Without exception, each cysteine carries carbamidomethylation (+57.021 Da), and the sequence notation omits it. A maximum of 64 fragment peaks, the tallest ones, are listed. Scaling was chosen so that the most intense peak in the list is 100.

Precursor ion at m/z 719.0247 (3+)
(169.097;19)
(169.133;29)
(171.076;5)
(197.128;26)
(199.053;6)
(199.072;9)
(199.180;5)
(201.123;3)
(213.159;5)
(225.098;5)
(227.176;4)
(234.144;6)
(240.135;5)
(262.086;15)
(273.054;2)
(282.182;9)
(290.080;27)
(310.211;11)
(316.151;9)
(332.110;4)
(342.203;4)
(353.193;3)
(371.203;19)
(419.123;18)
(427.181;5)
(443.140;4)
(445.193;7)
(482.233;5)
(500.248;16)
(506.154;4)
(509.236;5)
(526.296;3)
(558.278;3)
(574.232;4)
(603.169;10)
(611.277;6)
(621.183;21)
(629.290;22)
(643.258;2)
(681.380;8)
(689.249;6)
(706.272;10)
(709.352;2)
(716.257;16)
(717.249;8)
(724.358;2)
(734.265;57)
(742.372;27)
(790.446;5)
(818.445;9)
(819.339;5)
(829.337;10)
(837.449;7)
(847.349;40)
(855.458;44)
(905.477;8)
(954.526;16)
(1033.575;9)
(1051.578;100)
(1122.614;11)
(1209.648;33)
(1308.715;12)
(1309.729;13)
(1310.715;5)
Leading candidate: CEESDLIVSAPVLLEEHSK
Match confidence: very high
PTMs: only the fixed ones
Theoretical neutral mass: 2154.0515 Da
Error: +0.4 ppm
Intensity explained: 89%
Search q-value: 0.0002
Protein's organism: Helicobacter pylori
Residues whose order the peaks leave open: C1-E2, S18-K19
Peak labels:
internal-AP: 169.097
internal-PV-CO: 169.133
internal-PV: 197.128
internal-LI-CO: 199.180
internal-IV: 213.159
internal-HS: 225.098
internal-LI: 227.176
y2: 234.144
a2: 262.086
b2: 290.080
internal-PVL: 310.211
internal-SDL: 316.151
internal-ESD: 332.110
internal-DLI: 342.203
y3-H2O: 353.193
y3: 371.203
b3: 419.123
internal-ESDL: 445.193
y4-H2O: 482.233
y4: 500.248
b4: 506.154
internal-LEEH: 509.236
y9(2+): 526.296
b5-H2O: 603.169
y5-H2O: 611.277
b5: 621.183
y5: 629.290
internal-PVLLEE: 681.380
a6: 706.272
b6-H2O: 716.257
b6-H2O isotope: 717.249
y6-H2O: 724.358
b6: 734.265
y6: 742.372
b7-H2O: 829.337
y7-H2O: 837.449
b7: 847.349
y7: 855.458
y8: 954.526
y9-H2O: 1033.575
y9: 1051.578
y10: 1122.614
y11: 1209.648
y12: 1308.715
y12 isotope: 1309.729
y12 2nd isotope: 1310.715

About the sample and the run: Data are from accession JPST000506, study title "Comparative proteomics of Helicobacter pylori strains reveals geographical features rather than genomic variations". Recorded for this sample: organism: Helicobacter pylori. Proteins were cut into peptides with trypsin.